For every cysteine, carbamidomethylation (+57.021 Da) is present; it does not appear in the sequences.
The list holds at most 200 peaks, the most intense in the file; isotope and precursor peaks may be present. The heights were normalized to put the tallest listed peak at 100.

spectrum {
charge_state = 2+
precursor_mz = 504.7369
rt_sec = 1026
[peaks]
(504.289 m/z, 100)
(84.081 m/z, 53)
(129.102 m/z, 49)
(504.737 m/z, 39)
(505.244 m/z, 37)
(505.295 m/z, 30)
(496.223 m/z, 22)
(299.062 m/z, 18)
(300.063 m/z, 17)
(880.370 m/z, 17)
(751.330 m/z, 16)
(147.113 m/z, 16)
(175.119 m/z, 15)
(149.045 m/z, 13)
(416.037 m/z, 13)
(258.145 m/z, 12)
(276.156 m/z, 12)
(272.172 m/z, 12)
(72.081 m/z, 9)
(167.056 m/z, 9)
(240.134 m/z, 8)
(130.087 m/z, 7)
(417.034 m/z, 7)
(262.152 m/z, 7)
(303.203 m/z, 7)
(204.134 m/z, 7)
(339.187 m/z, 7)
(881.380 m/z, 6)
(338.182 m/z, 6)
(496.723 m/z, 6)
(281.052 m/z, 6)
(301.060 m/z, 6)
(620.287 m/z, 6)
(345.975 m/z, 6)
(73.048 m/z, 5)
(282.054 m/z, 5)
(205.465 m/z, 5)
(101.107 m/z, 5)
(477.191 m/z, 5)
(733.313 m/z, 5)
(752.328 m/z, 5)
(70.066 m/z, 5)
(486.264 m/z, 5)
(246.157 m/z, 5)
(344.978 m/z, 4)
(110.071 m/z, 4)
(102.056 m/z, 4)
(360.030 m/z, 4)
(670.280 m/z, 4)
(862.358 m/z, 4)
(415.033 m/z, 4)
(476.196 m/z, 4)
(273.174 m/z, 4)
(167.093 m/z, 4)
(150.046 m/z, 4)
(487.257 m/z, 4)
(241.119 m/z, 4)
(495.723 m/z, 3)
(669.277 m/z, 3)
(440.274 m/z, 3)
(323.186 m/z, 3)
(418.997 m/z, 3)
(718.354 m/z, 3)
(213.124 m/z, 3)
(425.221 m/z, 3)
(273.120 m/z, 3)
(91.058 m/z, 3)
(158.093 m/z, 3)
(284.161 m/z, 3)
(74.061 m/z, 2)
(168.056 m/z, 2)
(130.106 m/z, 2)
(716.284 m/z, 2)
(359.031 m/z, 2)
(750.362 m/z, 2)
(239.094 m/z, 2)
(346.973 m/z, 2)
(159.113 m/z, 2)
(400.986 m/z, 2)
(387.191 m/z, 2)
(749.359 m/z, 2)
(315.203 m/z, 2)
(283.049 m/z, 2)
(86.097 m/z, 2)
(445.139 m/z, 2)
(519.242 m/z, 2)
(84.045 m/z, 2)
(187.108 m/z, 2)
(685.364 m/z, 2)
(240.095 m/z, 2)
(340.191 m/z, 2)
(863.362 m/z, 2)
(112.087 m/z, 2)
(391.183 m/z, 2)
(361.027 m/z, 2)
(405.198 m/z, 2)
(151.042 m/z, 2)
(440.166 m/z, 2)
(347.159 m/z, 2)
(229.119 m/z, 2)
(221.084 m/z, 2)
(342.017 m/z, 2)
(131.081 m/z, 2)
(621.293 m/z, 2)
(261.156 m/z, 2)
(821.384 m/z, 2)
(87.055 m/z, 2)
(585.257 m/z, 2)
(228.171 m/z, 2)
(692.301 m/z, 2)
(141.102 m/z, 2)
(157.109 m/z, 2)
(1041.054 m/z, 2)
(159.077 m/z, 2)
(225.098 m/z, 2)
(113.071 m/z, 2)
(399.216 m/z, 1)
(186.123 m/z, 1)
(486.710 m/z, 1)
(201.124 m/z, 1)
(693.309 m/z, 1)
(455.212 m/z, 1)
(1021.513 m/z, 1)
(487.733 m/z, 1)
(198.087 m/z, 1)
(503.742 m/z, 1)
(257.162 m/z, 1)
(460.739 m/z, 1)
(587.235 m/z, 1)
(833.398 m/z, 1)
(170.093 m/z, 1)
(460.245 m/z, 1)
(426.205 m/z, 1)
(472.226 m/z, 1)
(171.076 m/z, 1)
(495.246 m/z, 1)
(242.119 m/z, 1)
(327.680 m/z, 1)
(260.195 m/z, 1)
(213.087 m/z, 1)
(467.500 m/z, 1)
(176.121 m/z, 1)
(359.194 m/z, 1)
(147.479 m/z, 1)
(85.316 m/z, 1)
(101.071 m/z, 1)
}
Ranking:
  KEMTNEEK (confidence 99%)
Formula: C40H69N11O17S | Calculated monoisotopic mass: 1007.4594 Da | Source protein: DNA topoisomerase 1 (TOP1, P11387) | Organism: Homo sapiens | Measured neutral mass: 1007.459 Da
Fragment assignments: 74.061 -> T immonium | 84.045 -> E-H2O immonium | 84.081 -> K-NH3 immonium | 87.055 -> N immonium | 101.107 -> a1 | 102.056 -> E immonium | 129.102 -> y1-H2O | 130.087 -> y1-NH3 | 130.106 -> y1-H2O iso1 | 147.113 -> y1 | 240.134 -> b2-H2O | 241.119 -> b2-NH3 | 258.145 -> b2 | 276.156 -> y2 | 387.191 -> y3-H2O | 405.198 -> y3 | 472.226 -> b4-H2O | 496.223 -> parent-NH3²⁺ | 496.723 -> parent-NH3²⁺ iso1 | 504.737 -> parent²⁺ | 505.244 -> parent²⁺ iso1 | 519.242 -> y4 | 620.287 -> y5 | 621.293 -> y5 iso1 | 716.284 -> b6-NH3 | 733.313 -> b6 | 751.330 -> y6 | 752.328 -> y6 iso1 | 862.358 -> b7 | 863.362 -> b7 iso1 | 880.370 -> y7 | 881.380 -> y7 iso1

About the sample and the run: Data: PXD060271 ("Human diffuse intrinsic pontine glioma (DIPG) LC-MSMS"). Sample organism: Homo sapiens. Conditions of this sample: material: cells; extract: anti-Flag immunoprecipitation. Digestion of the proteins employed trypsin. Fragmentation: HCD; instrument: Q Exactive HF.